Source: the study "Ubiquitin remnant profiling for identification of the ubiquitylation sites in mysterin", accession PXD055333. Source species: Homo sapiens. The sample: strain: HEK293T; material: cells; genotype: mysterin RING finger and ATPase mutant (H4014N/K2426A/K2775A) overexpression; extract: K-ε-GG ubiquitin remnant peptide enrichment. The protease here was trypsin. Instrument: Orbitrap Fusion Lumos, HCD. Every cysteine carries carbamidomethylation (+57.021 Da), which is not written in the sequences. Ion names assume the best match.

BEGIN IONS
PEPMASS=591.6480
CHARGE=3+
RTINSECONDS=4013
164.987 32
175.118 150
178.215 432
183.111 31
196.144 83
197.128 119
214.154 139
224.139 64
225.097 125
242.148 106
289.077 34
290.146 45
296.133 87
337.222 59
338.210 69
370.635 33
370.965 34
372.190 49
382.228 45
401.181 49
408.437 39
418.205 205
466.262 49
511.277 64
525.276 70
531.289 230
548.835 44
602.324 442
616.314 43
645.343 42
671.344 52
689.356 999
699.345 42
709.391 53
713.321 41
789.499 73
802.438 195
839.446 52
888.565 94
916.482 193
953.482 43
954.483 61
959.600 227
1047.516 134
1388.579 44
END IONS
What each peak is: 175.12 = y1 +R | 290.15 = y2 +D | 418.21 = y3 +Q | 531.29 = y4 +I | 602.32 = y5 +A | 689.36 = y6 +S | 802.44 = y7 +L | 916.48 = y8 +N | 1047.52 = y9 +M | 645.34 = y10++ +K(gg) | 242.15 = b2 +QL | 401.18 = y3-NH3 | 671.34 = y6-H2O | 224.14 = b2-H2O | 337.22 = b3-H2O | 338.21 = b3-NH3 | 466.26 = b4-H2O | 709.39 = b5-NH3 | 839.45 = b6-H2O | 953.48 = b7-H2O | 954.48 = b7-NH3 | 214.15 = a2 | 372.19 = internal-EK(gg) | 616.31 = internal-IEK(gg)M
Proposed sequence: QLIEK(gg)MNLSAIQDR
How sure: 0.99
Not ruled out: none
Modified residues: a diglycine remnant of ubiquitin on K5
Calculated mass: 1771.9251 Da
Precursor error: -1.6 ppm
Explained intensity: 66%
Cleavages seen: 11 of 13
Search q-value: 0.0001
Protein match: ADP-ribosylation factor-like protein 8B (ARL8B, Q9NVJ2)
Protein positions: 142-155
Taxon: Homo sapiens
Neutral mass: 1771.922 Da
Residues whose order the peaks leave open: Q1-L2, I3-E4